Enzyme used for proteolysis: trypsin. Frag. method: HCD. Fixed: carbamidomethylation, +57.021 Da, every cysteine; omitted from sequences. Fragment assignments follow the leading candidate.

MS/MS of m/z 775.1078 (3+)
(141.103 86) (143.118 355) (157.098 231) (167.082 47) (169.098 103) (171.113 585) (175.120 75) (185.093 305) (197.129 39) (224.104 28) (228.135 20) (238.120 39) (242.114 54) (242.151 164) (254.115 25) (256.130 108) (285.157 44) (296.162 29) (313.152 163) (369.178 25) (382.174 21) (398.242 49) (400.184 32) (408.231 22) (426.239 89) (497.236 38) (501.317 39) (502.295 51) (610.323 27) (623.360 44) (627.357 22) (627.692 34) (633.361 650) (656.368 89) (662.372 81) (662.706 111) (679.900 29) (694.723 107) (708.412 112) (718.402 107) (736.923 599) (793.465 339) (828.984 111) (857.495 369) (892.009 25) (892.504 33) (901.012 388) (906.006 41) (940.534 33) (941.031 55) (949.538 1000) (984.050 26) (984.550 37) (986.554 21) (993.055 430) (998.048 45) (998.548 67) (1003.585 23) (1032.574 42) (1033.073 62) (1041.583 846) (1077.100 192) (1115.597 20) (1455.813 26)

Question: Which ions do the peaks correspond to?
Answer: 175.12 -> y1, 501.32 -> y5, 1003.59 -> y9, 502.30 -> y9++, 623.36 -> y11++, 679.90 -> y12++, 708.41 -> y13++, 736.92 -> y14++, 793.47 -> y15++, 828.98 -> y16++, 857.50 -> y17++, 901.01 -> y18++, 949.54 -> y19++, 993.06 -> y20++, 1041.58 -> y21++, 694.72 -> y21+++, 1077.10 -> y22++, 718.40 -> y22+++, 171.11 -> b2, 242.15 -> b3, 426.24 -> b5, 610.32 -> b7, 986.55 -> y9-NH3, 1115.60 -> y10-NH3, 1455.81 -> y14-NH3, 892.01 -> y18-H2O++, 892.50 -> y18-NH3++, 940.53 -> y19-H2O++, 941.03 -> y19-NH3++, 984.05 -> y20-H2O++, 984.55 -> y20-NH3++, 1032.57 -> y21-H2O++, 1033.07 -> y21-NH3++, 143.12 -> a2, 398.24 -> a5, 141.10 -> int(AP-CO), 157.10 -> int(GV), 167.08 -> int(PS-H2O), 169.10 -> int(AP), 185.09 -> int(PS), 224.10 -> int(PSG-H2O), 228.14 -> int(IGG), 238.12 -> int(APS-H2O), 242.11 -> int(PSG), 256.13 -> int(APS), 313.15 -> int(PSGA), 369.18 -> int(PSPS), 497.24 -> int(PSPSGA)

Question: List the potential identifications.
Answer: AVAPSPSGAIGGLLEQFARGVGLR
Posterior probability: 0.99